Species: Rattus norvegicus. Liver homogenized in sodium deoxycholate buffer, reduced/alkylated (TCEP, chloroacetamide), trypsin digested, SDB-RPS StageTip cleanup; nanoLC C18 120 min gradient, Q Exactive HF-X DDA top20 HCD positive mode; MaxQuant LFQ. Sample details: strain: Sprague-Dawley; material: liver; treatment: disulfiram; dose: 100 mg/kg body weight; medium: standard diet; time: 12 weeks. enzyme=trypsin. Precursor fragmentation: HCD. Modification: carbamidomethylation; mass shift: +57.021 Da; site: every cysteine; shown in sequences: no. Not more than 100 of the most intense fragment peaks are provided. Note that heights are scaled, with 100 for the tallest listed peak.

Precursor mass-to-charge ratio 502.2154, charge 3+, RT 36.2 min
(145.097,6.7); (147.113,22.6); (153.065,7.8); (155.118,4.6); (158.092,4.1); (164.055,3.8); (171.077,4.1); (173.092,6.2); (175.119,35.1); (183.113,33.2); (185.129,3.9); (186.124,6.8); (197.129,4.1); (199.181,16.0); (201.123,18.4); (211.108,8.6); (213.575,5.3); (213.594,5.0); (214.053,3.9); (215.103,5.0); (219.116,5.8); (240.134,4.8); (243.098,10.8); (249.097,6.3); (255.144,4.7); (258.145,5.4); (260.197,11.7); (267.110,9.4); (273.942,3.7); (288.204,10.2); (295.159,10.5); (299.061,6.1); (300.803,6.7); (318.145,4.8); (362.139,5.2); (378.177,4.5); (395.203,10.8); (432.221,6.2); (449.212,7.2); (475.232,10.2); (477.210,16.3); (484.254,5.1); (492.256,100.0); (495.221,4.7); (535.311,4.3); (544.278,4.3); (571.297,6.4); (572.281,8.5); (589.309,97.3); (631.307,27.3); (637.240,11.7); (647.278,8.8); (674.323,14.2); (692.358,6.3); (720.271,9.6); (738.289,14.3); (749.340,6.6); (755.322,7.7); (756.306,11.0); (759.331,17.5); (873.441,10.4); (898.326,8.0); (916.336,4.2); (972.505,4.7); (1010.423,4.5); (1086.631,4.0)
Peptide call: EVEHCTCPPGYR
Certainty: high
Mods: only the fixed ones | Precursor mass error: +0.6 ppm | Intensity explained: 53% | Bonds covered: 6 of 11 | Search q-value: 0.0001 | From protein: Heparan sulfate proteoglycan 2 (Hspg2, F1LTJ5) | Species: Rattus norvegicus | Neutral mass: 1503.624 Da
Peak assignments:
ion	m/z
y1-17	158.092
y1	175.119
a2	201.123
b2-18	211.108
int. EH-18	249.097
int. EH	267.110
y5^2	295.159
int. PGY	318.145
y3-17	378.177
y3	395.203
y4-17	475.232
b4-18	477.210
y4	492.256
b4	495.221
y5-17	572.281
y5	589.309
b5-18	637.240
b6-18	738.289
y6	749.340
b6	756.306
b7-18	898.326
b7	916.336
y8	1010.423